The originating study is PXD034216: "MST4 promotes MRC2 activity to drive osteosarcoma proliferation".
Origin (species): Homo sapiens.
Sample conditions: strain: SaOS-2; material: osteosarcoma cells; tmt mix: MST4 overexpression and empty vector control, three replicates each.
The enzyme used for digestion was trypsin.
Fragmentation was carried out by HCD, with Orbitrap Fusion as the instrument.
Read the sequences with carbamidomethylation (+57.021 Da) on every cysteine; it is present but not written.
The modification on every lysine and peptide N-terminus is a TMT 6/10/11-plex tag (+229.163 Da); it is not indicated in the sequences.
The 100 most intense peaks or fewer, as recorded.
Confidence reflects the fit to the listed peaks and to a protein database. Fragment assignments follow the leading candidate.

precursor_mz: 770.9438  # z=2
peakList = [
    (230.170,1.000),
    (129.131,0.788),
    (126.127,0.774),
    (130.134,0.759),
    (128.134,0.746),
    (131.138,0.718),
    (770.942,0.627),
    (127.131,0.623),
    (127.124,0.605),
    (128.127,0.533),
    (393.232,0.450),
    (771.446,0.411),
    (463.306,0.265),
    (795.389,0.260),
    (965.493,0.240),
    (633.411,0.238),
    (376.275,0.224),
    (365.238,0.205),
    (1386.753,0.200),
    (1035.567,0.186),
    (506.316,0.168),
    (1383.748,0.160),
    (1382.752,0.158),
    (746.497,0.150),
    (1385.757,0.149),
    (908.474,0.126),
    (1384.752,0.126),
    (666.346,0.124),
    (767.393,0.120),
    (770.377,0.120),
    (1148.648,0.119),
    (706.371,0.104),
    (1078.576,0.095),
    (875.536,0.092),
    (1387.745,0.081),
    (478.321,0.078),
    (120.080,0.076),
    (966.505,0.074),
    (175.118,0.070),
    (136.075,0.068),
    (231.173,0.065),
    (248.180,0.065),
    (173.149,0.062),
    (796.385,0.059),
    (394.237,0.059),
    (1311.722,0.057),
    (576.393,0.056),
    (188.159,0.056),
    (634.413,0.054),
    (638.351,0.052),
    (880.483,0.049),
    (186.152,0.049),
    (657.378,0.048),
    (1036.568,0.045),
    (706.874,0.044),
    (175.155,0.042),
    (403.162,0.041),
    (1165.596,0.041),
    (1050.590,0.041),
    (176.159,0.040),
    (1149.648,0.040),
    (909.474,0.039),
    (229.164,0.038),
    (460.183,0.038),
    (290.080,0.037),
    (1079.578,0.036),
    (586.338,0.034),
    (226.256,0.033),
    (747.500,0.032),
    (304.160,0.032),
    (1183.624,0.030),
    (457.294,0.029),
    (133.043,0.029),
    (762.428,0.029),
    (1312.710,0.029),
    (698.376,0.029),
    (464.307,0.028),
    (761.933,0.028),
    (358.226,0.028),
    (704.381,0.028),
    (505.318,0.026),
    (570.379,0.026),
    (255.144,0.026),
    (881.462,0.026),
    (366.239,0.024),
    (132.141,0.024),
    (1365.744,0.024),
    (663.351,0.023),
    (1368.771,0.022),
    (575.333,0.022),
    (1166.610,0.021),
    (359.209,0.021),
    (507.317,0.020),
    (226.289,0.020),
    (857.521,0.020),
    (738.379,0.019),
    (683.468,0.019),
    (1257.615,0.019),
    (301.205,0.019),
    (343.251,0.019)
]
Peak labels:
376.28  y1 +K
463.31  y2 +S
576.39  y3 +I
633.41  y4 +G
746.50  y5 +L
875.54  y6 +E
1035.57  y7 +C
1148.65  y8 +I
393.23  b1 +Y
506.32  b2 +I
666.35  b3 +C
795.39  b4 +E
908.47  b5 +L
965.49  b6 +G
1078.58  b7 +I
857.52  y6-H2O
365.24  a1
478.32  a2
638.35  a3
767.39  a4
880.48  a5
761.93  precursor-H2O 2+
762.43  precursor-NH3 2+
770.94  precursor 2+
290.08  CE internal
403.16  ICE internal
460.18  CELG internal
133.04  imm(C(cam))
136.08  imm(Y)
230.17  whole tag
126.13  tag reporter
127.12  tag reporter
127.13  tag reporter
128.13  tag reporter
128.13  tag reporter
129.13  tag reporter
130.13  tag reporter
131.14  tag reporter
132.14  tag reporter isotope
231.17  whole tag isotope
366.24  a1 isotope
394.24  b1 isotope
464.31  y2 isotope
507.32  b2 isotope
634.41  y4 isotope
747.50  y5 isotope
771.45  precursor 2+ isotope
796.39  b4 isotope
909.47  b5 isotope
966.51  b6 isotope
1036.57  y7 isotope
1079.58  b7 isotope
1149.65  y8 isotope
Shortlist:
- YICELGISK [very strong]
Elemental formula: C64[13C]8H119N13[15N]2O19S
Theoretical neutral mass: 1539.8736 Da
Precursor mass error: -0.4 ppm
Cleavages seen: 8 of 8
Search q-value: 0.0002
Source protein: DNA-directed RNA polymerase III subunit RPC6 (POLR3F, Q9H1D9)
Neutral mass: 1539.873 Da
Order not fixed by the main ion series: none